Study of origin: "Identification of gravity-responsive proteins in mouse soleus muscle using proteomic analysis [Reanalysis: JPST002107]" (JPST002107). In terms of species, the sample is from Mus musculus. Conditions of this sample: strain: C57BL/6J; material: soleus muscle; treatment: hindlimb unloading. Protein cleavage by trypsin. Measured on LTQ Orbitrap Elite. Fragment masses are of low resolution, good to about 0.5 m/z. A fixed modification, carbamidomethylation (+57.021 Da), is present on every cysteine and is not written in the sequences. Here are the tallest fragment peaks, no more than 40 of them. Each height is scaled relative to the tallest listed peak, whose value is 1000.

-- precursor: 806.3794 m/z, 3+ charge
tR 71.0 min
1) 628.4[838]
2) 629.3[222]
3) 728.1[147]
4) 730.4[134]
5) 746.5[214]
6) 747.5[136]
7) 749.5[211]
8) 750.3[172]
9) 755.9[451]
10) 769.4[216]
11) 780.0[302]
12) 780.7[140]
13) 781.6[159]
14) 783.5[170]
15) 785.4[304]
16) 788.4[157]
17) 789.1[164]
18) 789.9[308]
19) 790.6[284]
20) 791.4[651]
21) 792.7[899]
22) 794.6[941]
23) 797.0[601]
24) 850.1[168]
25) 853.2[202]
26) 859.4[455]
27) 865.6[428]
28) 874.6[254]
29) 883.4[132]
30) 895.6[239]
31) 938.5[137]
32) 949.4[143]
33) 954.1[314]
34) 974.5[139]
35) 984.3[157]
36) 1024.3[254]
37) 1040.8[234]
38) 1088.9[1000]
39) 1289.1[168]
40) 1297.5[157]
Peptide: unknown